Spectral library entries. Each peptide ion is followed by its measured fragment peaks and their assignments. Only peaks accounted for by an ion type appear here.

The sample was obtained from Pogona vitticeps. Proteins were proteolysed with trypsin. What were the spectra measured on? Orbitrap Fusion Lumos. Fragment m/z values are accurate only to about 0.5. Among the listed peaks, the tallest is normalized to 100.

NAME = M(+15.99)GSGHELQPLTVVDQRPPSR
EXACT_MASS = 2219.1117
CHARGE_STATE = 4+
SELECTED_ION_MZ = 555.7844
No.	m/e	RelativeIntensity %	ion
1	370.90	33	y6^2+
2	428.83	13	b8^2+
3	456.25	14	y4
4	527.40	14	y9^2+
5	533.90	5	b10^2+
6	578.08	56	y10^2+
7	615.36	7	b6
8	634.53	17	y11^2+
9	683.11	100	y12^2+
10	691.97	8	y19^3+
11	728.31	13	b7
12	740.42	8	y6
13	856.39	16	b8
END
How sure: 99%

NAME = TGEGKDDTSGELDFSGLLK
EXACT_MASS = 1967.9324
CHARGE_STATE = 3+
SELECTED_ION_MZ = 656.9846
No.	m/e	RelativeIntensity %	ion
1	159.07	12	b2
2	187.16	7	y3^2+
3	288.15	5	b3
4	430.39	9	y4
5	465.91	9	b10-18^2+
6	499.30	4	y5-18
7	517.29	22	y5
8	530.50	8	b11-18^2+
9	539.33	13	b11^2+
10	588.35	5	b6
11	644.38	3	b13-18^2+
12	664.45	42	y6
13	703.35	8	b7
14	762.45	7	y7-17
15	779.42	100	y7
16	786.39	7	b8-18
17	804.37	14	b8
18	841.62	14	y16^2+
19	855.35	4	b17^2+
20	873.42	8	b9-18
21	891.39	14	b9
22	892.53	67	y8
23	906.21	7	y17^2+
24	930.41	10	b10-18
25	934.80	14	y18^2+
26	948.45	25	b10
27	1021.60	14	y9
28	1059.42	13	b11-18
29	1077.45	74	b11
30	1165.64	12	y11
31	1305.49	6	b13
END
How sure: 99%

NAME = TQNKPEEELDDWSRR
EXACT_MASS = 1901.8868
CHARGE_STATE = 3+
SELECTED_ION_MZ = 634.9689
No.	m/e	RelativeIntensity %	ion
1	230.17	10	b2
2	302.80	7	y4^2+
3	344.23	4	b3
4	360.29	6	y5^2+
5	474.39	3	y7^2+
6	538.75	3	y8^2+
7	604.58	9	y4
8	629.36	23	p-18^3+
9	707.44	2	y11-18^2+
10	716.51	100	y11^2+
11	780.61	22	y12^2+
12	828.62	15	y13-18^2+
13	837.65	73	y13^2+
14	901.60	4	y14^2+
15	956.50	3	b8
16	1184.60	2	b10
17	1299.64	4	b11
END
How sure: 99%